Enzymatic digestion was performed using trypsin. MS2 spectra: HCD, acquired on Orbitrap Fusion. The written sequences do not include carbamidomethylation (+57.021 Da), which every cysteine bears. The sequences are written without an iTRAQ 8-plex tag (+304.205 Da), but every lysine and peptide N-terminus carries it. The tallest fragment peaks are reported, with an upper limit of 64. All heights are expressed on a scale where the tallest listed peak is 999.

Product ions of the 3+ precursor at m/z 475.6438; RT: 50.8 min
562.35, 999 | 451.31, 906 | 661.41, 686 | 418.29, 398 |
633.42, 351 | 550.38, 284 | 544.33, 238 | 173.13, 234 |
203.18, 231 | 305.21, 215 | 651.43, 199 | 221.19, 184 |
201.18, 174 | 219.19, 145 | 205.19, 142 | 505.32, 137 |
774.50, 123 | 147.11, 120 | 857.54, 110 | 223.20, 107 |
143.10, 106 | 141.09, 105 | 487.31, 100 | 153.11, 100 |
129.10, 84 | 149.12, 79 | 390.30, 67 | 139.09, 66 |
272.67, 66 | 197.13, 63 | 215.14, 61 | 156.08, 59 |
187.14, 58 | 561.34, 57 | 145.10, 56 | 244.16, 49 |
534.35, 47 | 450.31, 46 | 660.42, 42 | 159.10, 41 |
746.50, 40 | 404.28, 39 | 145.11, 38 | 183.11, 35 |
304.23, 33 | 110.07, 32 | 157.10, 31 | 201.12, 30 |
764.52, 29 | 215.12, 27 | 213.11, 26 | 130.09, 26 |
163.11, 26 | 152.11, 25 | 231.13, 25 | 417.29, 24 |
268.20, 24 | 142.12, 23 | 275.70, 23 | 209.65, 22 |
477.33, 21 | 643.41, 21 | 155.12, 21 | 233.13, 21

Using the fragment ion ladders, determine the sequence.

Neutral precursor mass: 1423.910 Da, from m/z 475.6438 at charge 3+.

y ladder as read from the C-terminus, with water plus a proton (19.018) as the base:
y1 451.31: +432.29 = K(+304.21)
y2 550.38: +99.07 = V
y3 651.43: +101.05 = T
y4 764.52: +113.09 = L/I
Whole peptide (MH+) minus the last y ion: 660.40 = a gap of unknown composition

b ladder, starting at 1.007 for a proton, read from the N-terminus:
b1 418.29: +417.28 = L/I with the terminal +304.21
b2 505.32: +87.03 = S
b3 562.35: +57.03 = G
b4 661.41: +99.06 = V
b5 774.50: +113.09 = L/I
Last b -> MH+ - H2O (whole peptide): 632.41 = a gap of unknown composition

The matched sequence, LSGVLTVK, has a theoretical mass of 1423.922 Da. Caveat: nothing in these steps tells L from I.

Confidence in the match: 0.99
Assigned peaks:
129.10: int. GV-CO
157.10: int. GV
275.70: y2++
390.30: a1
418.29: b1
451.31: y1
477.33: a2
487.31: b2-H2O
505.32: b2
534.35: a3
544.33: b3-H2O
550.38: y2
562.35: b3
633.42: y3-H2O
643.41: b4-H2O
651.43: y3
661.41: b4
746.50: y4-H2O
764.52: y4
774.50: b5
857.54: b6-H2O